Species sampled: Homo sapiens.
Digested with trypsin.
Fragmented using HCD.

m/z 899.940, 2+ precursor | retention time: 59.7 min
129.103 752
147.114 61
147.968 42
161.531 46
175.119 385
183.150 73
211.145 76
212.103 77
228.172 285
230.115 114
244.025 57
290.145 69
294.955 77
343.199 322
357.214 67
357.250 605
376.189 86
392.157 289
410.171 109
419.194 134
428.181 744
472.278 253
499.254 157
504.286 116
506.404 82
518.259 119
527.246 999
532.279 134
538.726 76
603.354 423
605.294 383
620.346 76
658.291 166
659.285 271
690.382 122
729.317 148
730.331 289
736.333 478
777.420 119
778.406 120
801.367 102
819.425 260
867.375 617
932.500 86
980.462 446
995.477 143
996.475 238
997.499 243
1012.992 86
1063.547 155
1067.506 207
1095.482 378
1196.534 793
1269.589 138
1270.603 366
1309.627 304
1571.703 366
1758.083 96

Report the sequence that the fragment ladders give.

The 2+ precursor ion, m/z 899.940, has neutral mass 1797.865 Da.

y ladder, starting at 19.018 for water plus a proton, read from the C-terminus:
y1 175.119: +156.101 = R
y2 290.145: +115.026 = D
y4 518.259: +228.114 = perhaps D + L/I, or E + V (order unknown)
y5 605.294: +87.035 = S
y6 736.333: +131.039 = M
y7 867.375: +131.042 = M
y8 980.462: +113.087 = L/I
y9 1095.482: +115.020 = D
y10 1196.534: +101.052 = T
y11 1309.627: +113.093 = L/I
y13 1571.703: +262.076 = perhaps D + F, or D + M(+15.99), or M + M (order unknown)
Taking the last y ion from MH+ leaves 227.17 = perhaps K + V (order unknown)

Take a proton (1.007) as the start and read the b series from the N-terminus:
b2 228.172: +227.165 = perhaps K + V (order unknown)
b3 343.199: +115.027 = D
b5 603.354: +260.155 = perhaps F + L/I (order unknown)
b7 819.425: +216.071 = perhaps D + T, or E + S (order unknown)
b8 932.500: +113.075 = L/I
b9 1063.547: +131.047 = M

b 343.199 plus y 1309.627 differs from the neutral mass plus two protons by 147.05 = F

From these steps alone: [gap 227.165]DFLTDLMMS[gap 228.114]DR. Any L could be I.

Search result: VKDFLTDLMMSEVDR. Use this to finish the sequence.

227.165 = VK (calculated 227.163)
228.114 = EV (calculated 228.111)
Calculated mass 1797.864 Da; observed 1797.865 Da.

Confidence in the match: 0.98
Peak annotations: y1 = 175.119; y2 = 290.145; y4 = 518.259; y5 = 605.294; y6 = 736.333; y7 = 867.375; y8 = 980.462; y9 = 1095.482; y10 = 1196.534; y11 = 1309.627; y13 = 1571.703; b2 = 228.172; b3 = 343.199; b5 = 603.354; b7 = 819.425; b8 = 932.500; b9 = 1063.547; b9²⁺ = 532.279; b2-NH3 = 211.145; internal DFL = 376.189; internal KDFL = 504.286